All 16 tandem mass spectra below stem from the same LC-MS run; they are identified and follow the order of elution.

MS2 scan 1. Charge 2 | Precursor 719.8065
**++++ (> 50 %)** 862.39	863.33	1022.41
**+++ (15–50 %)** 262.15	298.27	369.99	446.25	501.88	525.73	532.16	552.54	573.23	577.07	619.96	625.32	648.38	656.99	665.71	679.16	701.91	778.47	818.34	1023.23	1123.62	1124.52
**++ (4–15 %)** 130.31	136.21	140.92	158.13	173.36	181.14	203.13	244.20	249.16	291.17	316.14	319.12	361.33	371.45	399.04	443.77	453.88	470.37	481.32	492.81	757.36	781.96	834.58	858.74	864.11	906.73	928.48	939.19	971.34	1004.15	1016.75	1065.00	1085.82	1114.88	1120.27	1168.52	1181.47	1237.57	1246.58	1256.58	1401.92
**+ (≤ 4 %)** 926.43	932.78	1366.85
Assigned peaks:
ion	m/z
y1-NH3	158.13
b2	203.13
b3-H2O	298.27
b3	316.14
y3	319.12
b4-H2O	399.04
b5	577.07
b7-H2O	757.36
y8	862.39
y8+i	863.33
y9	1022.41
y9+i	1023.23
b10	1120.27
y10	1123.62
y10+i	1124.52
b12-H2O	1246.58
Top hit: DSITC(+57.02)PTC(+57.02)QGSGR
Conf.: probable
Close rivals: none in contention
Modified residues: carbamidomethylation on C5 and carbamidomethylation on C8 | Chemical formula: C54H91N19O23S2 | Precursor mass error: +0.5 ppm

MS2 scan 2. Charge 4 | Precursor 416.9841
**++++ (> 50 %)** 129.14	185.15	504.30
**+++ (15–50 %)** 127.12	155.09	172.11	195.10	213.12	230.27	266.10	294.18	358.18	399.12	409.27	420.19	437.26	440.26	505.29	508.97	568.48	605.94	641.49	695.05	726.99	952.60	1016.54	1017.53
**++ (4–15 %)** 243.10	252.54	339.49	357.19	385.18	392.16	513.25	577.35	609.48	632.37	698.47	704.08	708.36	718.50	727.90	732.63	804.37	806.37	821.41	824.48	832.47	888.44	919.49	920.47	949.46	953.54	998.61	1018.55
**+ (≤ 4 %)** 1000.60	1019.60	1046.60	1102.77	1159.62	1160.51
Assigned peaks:
ion	m/z
y1-H2O	129.14
a2	185.15
b2-H2O	195.10
b2	213.12
y2	294.18
b5-H2O	437.26
y4	504.30
y4+i	505.29
y9^2	508.97
y10-H2O^2	568.48
y10^2	577.35
y11^2	605.94
y5	632.37
y12^2	641.49
y13^2	698.47
y14^2	726.99
y7	832.47
y8	919.49
y9-H2O	998.61
y9	1016.54
y9+i	1017.53
Top hit: VLGNAGHPSSLKPIM(+15.99)K
Conf.: secure
Close rivals: none in contention
Modified residues: oxidation on M15 | Chemical formula: C73H125N21O21S | Precursor mass error: -0.4 ppm | Organism: Danio rerio

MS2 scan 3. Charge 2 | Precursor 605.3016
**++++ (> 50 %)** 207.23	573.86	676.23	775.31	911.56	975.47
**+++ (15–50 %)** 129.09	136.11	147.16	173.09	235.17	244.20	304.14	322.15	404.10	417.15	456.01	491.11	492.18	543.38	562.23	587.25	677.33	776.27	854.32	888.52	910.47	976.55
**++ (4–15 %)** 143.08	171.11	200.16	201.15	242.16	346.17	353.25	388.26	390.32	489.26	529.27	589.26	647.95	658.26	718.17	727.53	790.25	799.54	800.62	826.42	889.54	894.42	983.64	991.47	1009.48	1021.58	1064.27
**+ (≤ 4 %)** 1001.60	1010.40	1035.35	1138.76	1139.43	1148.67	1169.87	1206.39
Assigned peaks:
ion	m/z
y1-H2O	129.09
Y immonium	136.11
y1	147.16
a2	207.23
b2	235.17
y2	244.20
b3-H2O	304.14
b3	322.15
y7^2	388.26
y3	404.10
b4-H2O	417.15
y4	491.11
y5	562.23
y6-H2O	658.26
y6	676.23
y6+i	677.33
y7	775.31
y7+i	776.27
y8	888.52
y8+i	889.54
y9	975.47
y9+i	976.55
a10	1035.35
Top hit: AYSIVNASC(+57.02)PK
Conf.: secure
Close rivals: none in contention
Modified residues: carbamidomethylation on C9 | Chemical formula: C52H84N14O17S | Precursor mass error: +2.2 ppm | Organism: Danio rerio

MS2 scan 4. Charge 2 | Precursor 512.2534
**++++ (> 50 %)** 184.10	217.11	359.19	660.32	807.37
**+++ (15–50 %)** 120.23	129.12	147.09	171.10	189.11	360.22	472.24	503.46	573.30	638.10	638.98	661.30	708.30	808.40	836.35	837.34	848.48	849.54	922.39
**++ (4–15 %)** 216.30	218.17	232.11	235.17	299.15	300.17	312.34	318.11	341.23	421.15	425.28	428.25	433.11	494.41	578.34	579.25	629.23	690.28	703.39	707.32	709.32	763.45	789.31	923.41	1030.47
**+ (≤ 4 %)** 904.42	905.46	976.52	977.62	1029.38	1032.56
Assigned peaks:
ion	m/z
F immonium	120.23
y1-H2O	129.12
y1	147.09
a2	189.11
b2	217.11
y3-H2O	341.23
y3	359.19
y3+i	360.22
b4-H2O	433.11
y4	472.24
p-H2O^2	503.46
y5	573.30
y6	660.32
y6+i	661.30
y7-H2O	789.31
y7	807.37
y7+i	808.40
y8-H2O	904.42
y8	922.39
y8+i	923.41
Top hit: TDFSTLPDK
Conf.: secure
Close rivals: none in contention
Modified residues: none | Chemical formula: C45H70N10O17 | Precursor mass error: +0.2 ppm | Organism: Danio rerio

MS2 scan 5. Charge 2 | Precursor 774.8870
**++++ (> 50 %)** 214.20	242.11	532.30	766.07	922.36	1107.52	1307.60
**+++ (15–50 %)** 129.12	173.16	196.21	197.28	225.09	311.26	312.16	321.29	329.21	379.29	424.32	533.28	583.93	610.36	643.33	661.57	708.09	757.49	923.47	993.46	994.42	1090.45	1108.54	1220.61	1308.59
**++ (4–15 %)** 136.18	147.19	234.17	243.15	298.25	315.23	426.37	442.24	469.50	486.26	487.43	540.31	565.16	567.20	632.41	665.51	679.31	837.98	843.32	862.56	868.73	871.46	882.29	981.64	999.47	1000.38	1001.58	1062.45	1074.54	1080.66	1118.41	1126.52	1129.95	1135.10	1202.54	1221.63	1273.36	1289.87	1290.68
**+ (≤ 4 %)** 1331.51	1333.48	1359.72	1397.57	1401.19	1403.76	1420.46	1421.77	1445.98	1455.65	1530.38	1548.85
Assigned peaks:
ion	m/z
y1-H2O	129.12
y1	147.19
a2	214.20
b2-NH3	225.09
y2	234.17
b2	242.11
b3-H2O	311.26
y3	321.29
b3	329.21
y7-H2O^2	379.29
b4-H2O	424.32
b4	442.24
y5	532.30
y5+i	533.28
b6-NH3	610.36
y6-H2O	643.33
p-H2O^2	766.07
b8-NH3	871.46
y8	922.36
y8+i	923.47
y9	993.46
y9+i	994.42
b9-H2O	999.47
b9-H2O+i	1000.38
y10-NH3	1090.45
y10	1107.52
y10+i	1108.54
y11-H2O	1202.54
y11	1220.61
y11+i	1221.63
y12-NH3	1290.68
y12	1307.60
y12+i	1308.59
y13-NH3	1403.76
Top hit: QISINAFNEPNSSK
Conf.: secure
Close rivals: none in contention
Modified residues: none | Chemical formula: C66H105N19O24 | Precursor mass error: +0.9 ppm | Organism: Danio rerio

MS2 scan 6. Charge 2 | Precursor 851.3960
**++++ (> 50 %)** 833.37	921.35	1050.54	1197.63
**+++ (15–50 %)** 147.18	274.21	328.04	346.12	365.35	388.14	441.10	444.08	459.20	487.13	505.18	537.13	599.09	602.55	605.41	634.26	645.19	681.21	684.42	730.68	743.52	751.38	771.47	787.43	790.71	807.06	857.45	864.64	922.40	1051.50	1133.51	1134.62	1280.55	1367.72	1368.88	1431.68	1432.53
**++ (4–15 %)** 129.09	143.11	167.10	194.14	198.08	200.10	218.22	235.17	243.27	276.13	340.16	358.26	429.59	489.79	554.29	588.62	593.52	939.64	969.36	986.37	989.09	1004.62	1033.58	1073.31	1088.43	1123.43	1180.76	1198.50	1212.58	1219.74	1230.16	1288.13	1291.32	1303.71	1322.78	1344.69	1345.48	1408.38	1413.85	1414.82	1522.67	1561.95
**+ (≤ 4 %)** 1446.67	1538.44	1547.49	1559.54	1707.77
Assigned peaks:
ion	m/z
y1-H2O	129.09
b2	143.11
y1	147.18
a3	243.27
y2	276.13
b4-H2O	340.16
b4	358.26
b5-H2O	487.13
b5	505.18
b6-H2O	634.26
y6	751.38
y13-H2O^2	771.47
y14-H2O^2	807.06
y8	921.35
y8+i	922.40
y9	1050.54
y9+i	1051.50
y10	1197.63
y10+i	1198.50
b11	1212.58
y11	1344.69
y12-H2O	1413.85
y12-H2O+i	1414.82
y12	1431.68
y12+i	1432.53
Top hit: AAQSM(+15.99)FEGLM(+15.99)NTLEK
Conf.: secure
Close rivals: none in contention
Modified residues: oxidation on M5 and oxidation on M10 | Chemical formula: C71H116N18O26S2 | Precursor mass error: +1.5 ppm | Organism: Danio rerio

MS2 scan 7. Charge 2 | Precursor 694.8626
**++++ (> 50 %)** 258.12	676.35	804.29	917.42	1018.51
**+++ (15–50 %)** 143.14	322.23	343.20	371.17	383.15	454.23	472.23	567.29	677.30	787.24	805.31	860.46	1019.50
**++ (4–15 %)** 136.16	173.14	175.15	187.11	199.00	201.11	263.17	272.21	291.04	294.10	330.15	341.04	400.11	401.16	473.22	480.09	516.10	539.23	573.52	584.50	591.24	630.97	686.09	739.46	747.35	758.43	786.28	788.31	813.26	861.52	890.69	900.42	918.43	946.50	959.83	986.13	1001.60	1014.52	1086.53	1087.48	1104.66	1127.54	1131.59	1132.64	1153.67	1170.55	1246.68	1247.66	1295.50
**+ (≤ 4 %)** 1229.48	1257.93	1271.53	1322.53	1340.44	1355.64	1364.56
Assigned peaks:
ion	m/z
b2	143.14
y1	175.15
b3	258.12
y2	322.23
a4	343.20
b4	371.17
b5-H2O	454.23
b5	472.23
b5+i	473.22
b6-H2O	567.29
y5	676.35
y5+i	677.30
p-H2O^2	686.09
y6	804.29
y6+i	805.31
y7-NH3	900.42
y7	917.42
y7+i	918.43
y8-NH3	1001.60
y8	1018.51
y8+i	1019.50
y9	1131.59
y9+i	1132.64
y10-NH3	1229.48
y10	1246.68
y10+i	1247.66
Top hit: AADLTIQPQEFR
Conf.: secure
Close rivals: none in contention
Modified residues: none | Chemical formula: C61H97N17O20 | Precursor mass error: +0.8 ppm | Organism: Danio rerio

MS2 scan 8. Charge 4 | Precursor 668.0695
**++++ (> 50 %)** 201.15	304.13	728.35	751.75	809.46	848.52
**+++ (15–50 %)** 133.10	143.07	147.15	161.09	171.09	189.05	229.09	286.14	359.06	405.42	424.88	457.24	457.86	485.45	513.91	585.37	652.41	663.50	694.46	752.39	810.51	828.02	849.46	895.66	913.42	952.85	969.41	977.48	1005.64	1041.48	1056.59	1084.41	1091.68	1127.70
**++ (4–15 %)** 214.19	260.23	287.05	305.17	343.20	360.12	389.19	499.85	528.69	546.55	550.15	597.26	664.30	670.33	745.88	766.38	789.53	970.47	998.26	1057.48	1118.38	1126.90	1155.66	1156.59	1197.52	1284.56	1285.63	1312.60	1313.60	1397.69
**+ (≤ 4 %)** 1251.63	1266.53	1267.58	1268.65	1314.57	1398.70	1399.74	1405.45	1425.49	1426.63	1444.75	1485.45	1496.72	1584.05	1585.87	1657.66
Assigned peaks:
ion	m/z
y1	147.15
a2	161.09
b2-H2O	171.09
b2	189.05
y2	260.23
b3-H2O	286.14
b3	304.13
a4	389.19
y7^2	405.42
y8^2	485.45
y13^3	499.85
y14^3 or y9^2	528.69
y10^2	585.37
y5	597.26
y18^3 or y6-H2O	694.46
y19^3	728.35
y20^3	751.75
y21^3	789.53
y7	809.46
y7+i	810.51
y22^3	828.02
y8	969.41
y8+i	970.47
y17^2	1005.64
y18^2	1041.48
y9	1056.59
y9+i	1057.48
y19^2	1091.68
y20^2	1126.90
y11-H2O	1266.53
y11-NH3	1267.58
y11-NH3+i	1268.65
y11	1284.56
y11+i	1285.63
y12	1397.69
y12+i	1398.70
y13	1496.72
Top hit: STDIATAC(+57.02)EHSVLDLSC(+57.02)PDHTVIK
Conf.: secure
Close rivals: none in contention
Modified residues: carbamidomethylation on C8 and carbamidomethylation on C17 | Chemical formula: C111H181N31O41S2 | Precursor mass error: +0.6 ppm

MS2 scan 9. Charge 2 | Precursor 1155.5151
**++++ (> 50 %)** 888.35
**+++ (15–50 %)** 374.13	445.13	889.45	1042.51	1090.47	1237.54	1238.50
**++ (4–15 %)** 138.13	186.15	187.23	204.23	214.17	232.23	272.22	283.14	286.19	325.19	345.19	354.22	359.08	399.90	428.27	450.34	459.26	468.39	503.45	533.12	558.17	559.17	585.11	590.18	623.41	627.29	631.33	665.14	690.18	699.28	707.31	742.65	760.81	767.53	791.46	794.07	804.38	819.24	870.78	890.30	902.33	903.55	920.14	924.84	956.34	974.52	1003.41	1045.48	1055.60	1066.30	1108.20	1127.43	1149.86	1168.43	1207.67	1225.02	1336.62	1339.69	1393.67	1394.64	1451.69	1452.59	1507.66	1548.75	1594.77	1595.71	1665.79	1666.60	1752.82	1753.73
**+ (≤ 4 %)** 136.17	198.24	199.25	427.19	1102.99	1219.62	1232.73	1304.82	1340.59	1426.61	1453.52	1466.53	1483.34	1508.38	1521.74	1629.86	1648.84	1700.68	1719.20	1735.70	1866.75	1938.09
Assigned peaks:
ion	m/z
Y immonium	136.17
a2	186.15
b2	214.17
b3	374.13
b4-H2O	427.19
b4-NH3	428.27
b4	445.13
y4-H2O	450.34
y4	468.39
b5	558.17
b6-H2O	627.29
y5	631.33
b7-NH3	699.28
y6	791.46
y7	888.35
b10	974.52
y8	1003.41
a11	1045.48
b11-H2O	1055.60
y9	1090.47
y10-H2O	1219.62
y10	1237.54
y10+i	1238.50
y11	1336.62
y12	1393.67
a14	1394.64
y13	1507.66
y14	1594.77
y14+i	1595.71
y15	1665.79
y15+i	1666.60
y16-NH3	1735.70
y16	1752.82
Top hit: NVC(+57.02)AISASNGVFSDPC(+57.02)YGTYK
Conf.: secure
Close rivals: none in contention
Modified residues: carbamidomethylation on C3 and carbamidomethylation on C16 | Chemical formula: C99H148N26O34S2 | Precursor mass error: +2.8 ppm | Organism: Danio rerio

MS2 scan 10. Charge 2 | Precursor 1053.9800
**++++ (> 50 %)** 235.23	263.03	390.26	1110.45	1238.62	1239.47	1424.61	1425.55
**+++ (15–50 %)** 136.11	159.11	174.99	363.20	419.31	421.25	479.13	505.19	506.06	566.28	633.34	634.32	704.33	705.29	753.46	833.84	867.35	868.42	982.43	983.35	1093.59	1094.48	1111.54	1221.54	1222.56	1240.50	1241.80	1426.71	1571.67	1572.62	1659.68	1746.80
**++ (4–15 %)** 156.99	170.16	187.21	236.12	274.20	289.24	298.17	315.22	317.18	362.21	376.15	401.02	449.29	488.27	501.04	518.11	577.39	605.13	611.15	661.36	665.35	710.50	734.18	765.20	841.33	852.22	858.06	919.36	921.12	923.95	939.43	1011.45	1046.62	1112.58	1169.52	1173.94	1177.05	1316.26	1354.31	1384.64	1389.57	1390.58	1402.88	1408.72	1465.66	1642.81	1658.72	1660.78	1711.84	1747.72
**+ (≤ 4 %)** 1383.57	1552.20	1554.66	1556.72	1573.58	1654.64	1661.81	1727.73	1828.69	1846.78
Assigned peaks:
ion	m/z
Y immonium	136.11
y1-H2O	156.99
W immonium	159.11
y1	174.99
a2	235.23
b2	263.03
y2	289.24
b3	362.21
y3	390.26
a4	421.25
b4	449.29
y4-NH3	488.27
y4	505.19
y5	633.34
y5+i	634.32
b6-H2O	665.35
y6	704.33
y6+i	705.29
a7	841.33
y7	867.35
y7+i	868.42
y8	982.43
y9	1110.45
y9+i	1111.54
y10-NH3	1221.54
b10-H2O	1222.56
y10	1238.62
y11	1424.61
y12-NH3	1554.66
y12	1571.67
y12+i	1572.62
y13	1658.72
y14-H2O	1727.73
Top hit: VYVSSFWQQDYAQDTNR
Conf.: secure
Close rivals: none in contention
Modified residues: none | Chemical formula: C94H131N25O31 | Precursor mass error: +0.6 ppm | Organism: Danio rerio

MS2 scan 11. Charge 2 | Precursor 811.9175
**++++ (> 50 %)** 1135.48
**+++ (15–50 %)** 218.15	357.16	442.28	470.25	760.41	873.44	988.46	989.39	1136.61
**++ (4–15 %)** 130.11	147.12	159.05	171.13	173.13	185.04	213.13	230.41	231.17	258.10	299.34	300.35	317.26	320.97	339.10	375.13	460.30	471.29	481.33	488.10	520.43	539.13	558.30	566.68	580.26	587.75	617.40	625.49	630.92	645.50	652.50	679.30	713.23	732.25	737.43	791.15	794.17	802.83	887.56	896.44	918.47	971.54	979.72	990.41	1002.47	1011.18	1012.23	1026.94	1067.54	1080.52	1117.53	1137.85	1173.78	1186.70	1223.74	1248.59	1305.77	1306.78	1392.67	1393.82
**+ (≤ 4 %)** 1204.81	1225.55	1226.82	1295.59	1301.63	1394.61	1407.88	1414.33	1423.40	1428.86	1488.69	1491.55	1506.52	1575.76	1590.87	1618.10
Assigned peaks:
ion	m/z
y1-NH3	130.11
y1	147.12
b2-H2O	213.13
y2	218.15
b2	231.17
y3-H2O	299.34
y3	317.26
b4-H2O	357.16
b4	375.13
a5	460.30
b5-H2O	470.25
b5	488.10
b6-H2O	617.40
y6	645.50
b7-H2O	732.25
y7	760.41
p-H2O^2	802.83
y8	873.44
y9-NH3	971.54
y9	988.46
y9+i	989.39
y10-H2O	1117.53
y10	1135.48
y10+i	1136.61
y11	1248.59
y12	1305.77
y13	1392.67
y13+i	1393.82
Top hit: ETSGIFDIDQTVVAK
Conf.: secure
Close rivals: none in contention
Modified residues: none | Chemical formula: C71H115N17O26 | Precursor mass error: +0.3 ppm | Organism: Danio rerio

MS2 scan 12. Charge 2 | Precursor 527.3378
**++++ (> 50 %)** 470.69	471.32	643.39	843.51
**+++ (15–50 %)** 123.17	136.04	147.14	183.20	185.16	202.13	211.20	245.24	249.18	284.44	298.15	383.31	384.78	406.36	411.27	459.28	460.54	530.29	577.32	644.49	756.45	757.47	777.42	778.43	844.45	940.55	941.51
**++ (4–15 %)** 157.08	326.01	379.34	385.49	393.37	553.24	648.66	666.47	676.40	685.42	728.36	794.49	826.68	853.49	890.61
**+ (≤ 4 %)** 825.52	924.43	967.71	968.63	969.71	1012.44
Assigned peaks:
ion	m/z
y1	147.14
a2	183.20
b2	211.20
b3	298.15
a4	383.31
b4-H2O	393.37
b4	411.27
y4	459.28
y9^2	470.69
y5	530.29
b6-H2O	577.32
y6	643.39
y6+i	644.49
b7	666.47
y7	756.45
y7+i	757.47
y8-H2O	825.52
y8	843.51
y8+i	844.45
b9-NH3	890.61
y9	940.55
y9+i	941.51
Top hit: LPSILAALQK
Conf.: secure
Close rivals: none in contention
Modified residues: none | Chemical formula: C49H88N12O13 | Precursor mass error: +1.6 ppm | Organism: Danio rerio

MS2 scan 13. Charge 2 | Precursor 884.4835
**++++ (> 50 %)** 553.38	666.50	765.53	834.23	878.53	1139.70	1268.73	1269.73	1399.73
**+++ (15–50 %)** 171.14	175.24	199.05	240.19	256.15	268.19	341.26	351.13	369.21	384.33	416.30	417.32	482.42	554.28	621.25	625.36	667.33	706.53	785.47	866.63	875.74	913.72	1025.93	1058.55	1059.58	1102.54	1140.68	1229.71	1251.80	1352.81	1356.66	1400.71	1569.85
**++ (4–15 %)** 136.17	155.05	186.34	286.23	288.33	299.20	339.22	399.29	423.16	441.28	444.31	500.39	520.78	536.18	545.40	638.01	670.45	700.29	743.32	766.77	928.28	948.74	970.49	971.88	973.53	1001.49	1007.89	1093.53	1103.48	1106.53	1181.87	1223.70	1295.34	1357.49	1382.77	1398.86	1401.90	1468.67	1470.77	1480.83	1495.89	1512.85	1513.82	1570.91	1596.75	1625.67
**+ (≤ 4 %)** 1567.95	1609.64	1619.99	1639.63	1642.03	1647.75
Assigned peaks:
ion	m/z
a2	171.14
y1	175.24
b2	199.05
b3	256.15
y2	288.33
a4	341.26
b4-H2O	351.13
b4	369.21
y3-NH3	399.29
y3	416.30
b5	500.39
y4	553.38
y4+i	554.28
y5	666.50
y5+i	667.33
b7	743.32
y6	765.53
y13^2	785.47
y14^2	834.23
p-H2O^2	875.74
y7	878.53
b10	1102.54
b10+i	1103.48
y9	1139.70
y9+i	1140.68
y10	1268.73
b12	1352.81
y11-NH3	1382.77
y11	1399.73
y11+i	1400.71
b13	1480.83
y12-NH3	1495.89
y12	1512.85
y12+i	1513.82
y13	1569.85
y13+i	1570.91
Top hit: TPGLMENFLVIHQLR
Conf.: secure
Close rivals: none in contention
Modified residues: none | Chemical formula: C80H130N22O21S | Precursor mass error: +1.3 ppm

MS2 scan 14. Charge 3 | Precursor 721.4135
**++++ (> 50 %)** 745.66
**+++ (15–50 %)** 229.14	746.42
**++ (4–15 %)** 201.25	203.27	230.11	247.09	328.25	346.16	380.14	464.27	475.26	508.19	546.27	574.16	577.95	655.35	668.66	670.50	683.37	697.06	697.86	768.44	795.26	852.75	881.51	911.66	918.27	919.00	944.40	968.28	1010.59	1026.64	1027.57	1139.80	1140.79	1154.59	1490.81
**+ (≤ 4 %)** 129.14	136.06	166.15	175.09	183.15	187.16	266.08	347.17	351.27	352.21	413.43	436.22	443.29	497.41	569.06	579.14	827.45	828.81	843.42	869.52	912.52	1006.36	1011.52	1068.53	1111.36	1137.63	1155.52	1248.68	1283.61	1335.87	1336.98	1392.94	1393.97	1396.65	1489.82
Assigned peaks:
ion	m/z
y1	175.09
a2	201.25
b2	229.14
b3	328.25
b5	574.16
b6-H2O	655.35
y12^2	668.66
y6	670.50
y13^2	697.06
y14^2	745.66
y15^2	795.26
b8	827.45
y16^2	852.75
y8	911.66
y8+i	912.52
y17^2	918.27
b18^2	944.40
y9	1026.64
y10	1139.80
y10+i	1140.79
y12	1335.87
y13	1392.94
y14	1489.82
Top hit: VEVMDVPGPVLDLKPVVVTR
Conf.: secure
Close rivals: none in contention
Modified residues: none | Chemical formula: C98H168N24O28S | Precursor mass error: +0.3 ppm | Organism: Danio rerio

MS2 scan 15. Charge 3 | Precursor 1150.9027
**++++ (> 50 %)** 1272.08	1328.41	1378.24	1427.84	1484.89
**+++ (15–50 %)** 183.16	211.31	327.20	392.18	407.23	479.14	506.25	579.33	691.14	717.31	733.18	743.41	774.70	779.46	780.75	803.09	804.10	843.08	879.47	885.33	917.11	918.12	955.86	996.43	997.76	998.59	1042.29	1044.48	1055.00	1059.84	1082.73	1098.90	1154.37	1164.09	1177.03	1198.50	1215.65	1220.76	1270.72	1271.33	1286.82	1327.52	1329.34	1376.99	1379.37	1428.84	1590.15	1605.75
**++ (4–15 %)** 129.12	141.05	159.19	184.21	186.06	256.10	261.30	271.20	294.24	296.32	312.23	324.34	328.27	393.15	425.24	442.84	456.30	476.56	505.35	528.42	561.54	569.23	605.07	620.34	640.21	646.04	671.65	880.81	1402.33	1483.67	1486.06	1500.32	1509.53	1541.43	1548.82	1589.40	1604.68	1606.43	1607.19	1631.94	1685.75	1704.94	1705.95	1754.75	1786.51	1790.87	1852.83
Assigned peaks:
ion	m/z
y1-H2O	129.12
b3-H2O	256.10
y4	392.18
y5	505.35
b6-H2O	579.33
y6	620.34
b8-H2O	779.46
y15^2	803.09
y9	998.59
y21^2	1098.90
y23^2	1220.76
b25^2	1270.72
y25^2	1327.52
y27^2	1427.84
y30^2	1589.40
y15	1604.68
y16-H2O	1685.75
y17	1790.87
Top hit: ATTPLITVLTDENGAYSVGPLHSDSQYDISASK
Conf.: probable
Close rivals: none in contention
Modified residues: none | Chemical formula: C150H236N38O55 | Precursor mass error: +0.7 ppm | Organism: Danio rerio

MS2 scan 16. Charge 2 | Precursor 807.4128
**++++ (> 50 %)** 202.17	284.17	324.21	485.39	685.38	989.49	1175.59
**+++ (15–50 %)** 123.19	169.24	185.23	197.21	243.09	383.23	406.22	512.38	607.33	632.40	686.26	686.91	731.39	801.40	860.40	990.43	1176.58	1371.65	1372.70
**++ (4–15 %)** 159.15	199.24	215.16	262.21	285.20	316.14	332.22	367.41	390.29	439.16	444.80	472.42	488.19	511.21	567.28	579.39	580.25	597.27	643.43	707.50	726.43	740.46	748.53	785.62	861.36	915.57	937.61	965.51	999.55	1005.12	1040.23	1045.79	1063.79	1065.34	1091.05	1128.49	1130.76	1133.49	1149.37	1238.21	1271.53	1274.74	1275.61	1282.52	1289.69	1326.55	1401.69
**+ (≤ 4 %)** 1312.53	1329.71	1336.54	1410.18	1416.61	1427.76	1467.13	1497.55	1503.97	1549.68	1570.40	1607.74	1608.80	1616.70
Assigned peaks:
ion	m/z
W immonium	159.15
a2	215.16
b2	243.09
y2	262.21
b4	439.16
y10-H2O^2	579.39
a5	597.27
b5-H2O	607.33
y6	632.40
a6	726.43
y7	731.39
y8	860.40
y8+i	861.36
y9	989.49
y9+i	990.43
y10	1175.59
y10+i	1176.58
y11	1274.74
y11+i	1275.61
y12	1371.65
y12+i	1372.70
Top hit: LEPVWEEVGAELSR
Conf.: secure
Close rivals: none in contention
Modified residues: none | Chemical formula: C72H112N18O24 | Precursor mass error: +0.8 ppm | Organism: Danio rerio

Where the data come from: The material is from Danio rerio. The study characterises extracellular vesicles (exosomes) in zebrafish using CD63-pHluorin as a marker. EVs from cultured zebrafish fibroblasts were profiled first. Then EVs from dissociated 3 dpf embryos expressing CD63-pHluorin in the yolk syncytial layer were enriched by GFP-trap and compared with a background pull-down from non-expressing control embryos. The proteins underwent trypsin digestion. Peptides were fragmented with HCD and the spectra were recorded on LTQ Orbitrap. Fragment masses are of low resolution, good to about 0.5 m/z.